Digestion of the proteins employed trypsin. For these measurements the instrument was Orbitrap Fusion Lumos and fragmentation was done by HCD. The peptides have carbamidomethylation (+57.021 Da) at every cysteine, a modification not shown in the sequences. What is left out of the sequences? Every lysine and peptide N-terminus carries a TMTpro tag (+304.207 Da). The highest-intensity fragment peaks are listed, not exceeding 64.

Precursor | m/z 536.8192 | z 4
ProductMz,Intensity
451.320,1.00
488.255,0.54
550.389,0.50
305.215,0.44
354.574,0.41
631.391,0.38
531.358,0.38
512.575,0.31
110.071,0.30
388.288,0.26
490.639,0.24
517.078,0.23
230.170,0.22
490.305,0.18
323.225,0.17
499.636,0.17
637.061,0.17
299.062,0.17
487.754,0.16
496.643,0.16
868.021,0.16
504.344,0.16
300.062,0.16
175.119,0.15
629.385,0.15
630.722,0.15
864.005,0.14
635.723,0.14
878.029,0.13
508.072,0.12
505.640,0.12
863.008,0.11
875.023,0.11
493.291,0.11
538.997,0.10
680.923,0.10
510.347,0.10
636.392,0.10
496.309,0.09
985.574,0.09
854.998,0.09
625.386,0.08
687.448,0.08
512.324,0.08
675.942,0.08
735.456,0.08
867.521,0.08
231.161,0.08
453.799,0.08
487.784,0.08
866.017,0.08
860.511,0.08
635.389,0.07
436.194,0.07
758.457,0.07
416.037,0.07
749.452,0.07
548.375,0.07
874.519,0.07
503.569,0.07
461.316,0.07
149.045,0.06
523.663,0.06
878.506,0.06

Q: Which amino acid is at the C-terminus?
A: Lysine (K).

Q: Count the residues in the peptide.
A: It contains 11 residues.

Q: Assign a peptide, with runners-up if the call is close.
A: RVKS[Phospho]PGSGHVK
Match confidence: 99%
Next best: -

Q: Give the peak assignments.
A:
110.071  imm H
231.161  b1 2+
305.215  intact tag
436.194  PGSGH internal
451.320  y1
461.316  b1
493.291  y7 2+
512.324  precursor-H3PO4 4+
531.358  b4-H3PO4 2+
550.389  y2
687.448  y3
985.574  y7

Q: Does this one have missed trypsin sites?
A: Missed after R1 and K3; count 2.